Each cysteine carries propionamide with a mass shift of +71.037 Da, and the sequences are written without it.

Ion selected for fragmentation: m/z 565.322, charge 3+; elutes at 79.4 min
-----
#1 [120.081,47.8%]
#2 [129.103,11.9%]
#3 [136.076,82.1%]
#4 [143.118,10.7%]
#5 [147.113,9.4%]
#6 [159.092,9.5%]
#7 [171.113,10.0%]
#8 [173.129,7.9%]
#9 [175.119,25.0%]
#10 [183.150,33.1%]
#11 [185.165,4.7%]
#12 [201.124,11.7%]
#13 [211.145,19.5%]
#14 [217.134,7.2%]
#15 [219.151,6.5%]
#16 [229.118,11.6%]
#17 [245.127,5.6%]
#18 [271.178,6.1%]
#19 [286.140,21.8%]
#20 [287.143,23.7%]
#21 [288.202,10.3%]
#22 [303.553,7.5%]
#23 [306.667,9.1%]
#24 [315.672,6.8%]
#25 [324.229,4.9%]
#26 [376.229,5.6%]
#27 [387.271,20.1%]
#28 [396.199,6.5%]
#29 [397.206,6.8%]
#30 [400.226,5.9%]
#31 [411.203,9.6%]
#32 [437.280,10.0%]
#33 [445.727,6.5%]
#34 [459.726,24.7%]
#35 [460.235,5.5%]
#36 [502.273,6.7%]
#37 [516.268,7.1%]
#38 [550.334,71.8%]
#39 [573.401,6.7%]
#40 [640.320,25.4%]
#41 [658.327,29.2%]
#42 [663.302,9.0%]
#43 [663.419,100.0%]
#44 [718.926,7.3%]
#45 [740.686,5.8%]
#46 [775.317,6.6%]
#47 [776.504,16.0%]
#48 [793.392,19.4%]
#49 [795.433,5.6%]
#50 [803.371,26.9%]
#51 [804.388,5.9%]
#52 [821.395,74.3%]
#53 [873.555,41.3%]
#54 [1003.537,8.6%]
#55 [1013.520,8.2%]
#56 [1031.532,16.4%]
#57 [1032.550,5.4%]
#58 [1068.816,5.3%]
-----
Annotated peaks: 175.119 -> y1 +R, 288.202 -> y2 +I, 387.271 -> y3 +V, 550.334 -> y4 +Y, 663.419 -> y5 +L, 776.504 -> y6 +I, 873.555 -> y7 +P, 437.280 -> y7²⁺, 718.926 -> y11²⁺, 658.327 -> b5, 821.395 -> b6 +Y, 411.203 -> b6²⁺, 459.726 -> b7²⁺ +P, 1031.532 -> b8 +I, 516.268 -> b8²⁺, 271.178 -> y2-NH3, 396.199 -> b3-H2O, 640.320 -> b5-H2O, 1013.520 -> b8-H2O, 1003.537 -> a8, 183.150 -> PI-CO internal, 211.145 -> PI internal, 217.134 -> PF-CO internal, 245.127 -> PF internal, 324.229 -> PIL internal, 120.081 -> immonium F, 136.076 -> immonium Y
Sequence: EQRPFYPILYVIR (confidence 0.99)
Modifications: none | Formula: C82H124N20O19 | Calculated monoisotopic mass: 1692.9352 Da | Share of listed intensity explained: 71% | Bonds covered: 9 of 12 | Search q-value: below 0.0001 | Protein: Protein transport protein Sec24A (SEC24A, A6QNT8) | Location: 1050-1062 | Precursor neutral mass: 1692.944 Da | Order not fixed by the main ion series: E1-Q2, R3-F5

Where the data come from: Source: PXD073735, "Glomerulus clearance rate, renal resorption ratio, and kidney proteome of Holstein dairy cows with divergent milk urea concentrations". The sample was taken from Bos taurus. Sample details: strain: German Holstein; material: kidney cortex and medulla; medium: total mixed ration, 15% crude protein. Cleaved with trypsin. The instrument was Q Exactive HF.